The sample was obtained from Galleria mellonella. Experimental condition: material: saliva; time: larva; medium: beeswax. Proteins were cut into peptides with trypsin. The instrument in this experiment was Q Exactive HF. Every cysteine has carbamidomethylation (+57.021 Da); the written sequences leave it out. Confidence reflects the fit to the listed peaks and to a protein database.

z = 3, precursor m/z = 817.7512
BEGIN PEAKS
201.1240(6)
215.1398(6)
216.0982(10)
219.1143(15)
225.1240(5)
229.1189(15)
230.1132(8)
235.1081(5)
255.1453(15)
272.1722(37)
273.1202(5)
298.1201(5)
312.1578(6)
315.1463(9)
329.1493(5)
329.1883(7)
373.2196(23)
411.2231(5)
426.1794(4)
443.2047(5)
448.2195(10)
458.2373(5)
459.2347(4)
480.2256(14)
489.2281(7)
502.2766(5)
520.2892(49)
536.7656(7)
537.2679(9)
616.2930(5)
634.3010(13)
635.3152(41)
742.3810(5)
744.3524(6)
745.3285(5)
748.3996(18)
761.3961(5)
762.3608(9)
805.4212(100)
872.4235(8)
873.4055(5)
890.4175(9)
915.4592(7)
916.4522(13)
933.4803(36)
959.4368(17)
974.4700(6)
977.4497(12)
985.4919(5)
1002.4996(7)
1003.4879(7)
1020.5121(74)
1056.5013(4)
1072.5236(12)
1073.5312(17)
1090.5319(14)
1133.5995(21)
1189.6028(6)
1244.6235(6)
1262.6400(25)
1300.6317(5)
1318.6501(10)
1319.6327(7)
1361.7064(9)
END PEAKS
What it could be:
  FATQWQQSLVELSQGLDFTPR	confident, 99%
Chemical formula: C111H167N29O34 | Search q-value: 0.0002 | Observed mass: 2450.232 Da | Residues the ladder does not order: F1-A2, T3-Q4, P20-R21
Assigned peaks:
ion	m/z
int SL	201.1240
int QS	216.0982
b2	219.1143
int VE	229.1189
int TQ	230.1132
y2-17	255.1453
y2	272.1722
int SQG	273.1202
int QW	315.1463
y3	373.2196
int QWQ	443.2047
b4	448.2195
y8-18^2+	458.2373
y4-18	502.2766
y4	520.2892
b5-18	616.2930
b5	634.3010
y5	635.3152
b6-18	744.3524
b6-17	745.3285
y6	748.3996
b6	762.3608
y7	805.4212
b7	890.4175
y8-17	916.4522
y8	933.4803
b8-18	959.4368
b8	977.4497
y9-17	1003.4879
y9	1020.5121
b9-18	1072.5236
b9	1090.5319
y10	1133.5995
b10	1189.6028
y11-18	1244.6235
y11	1262.6400
b11-18	1300.6317
b11	1318.6501
y12	1361.7064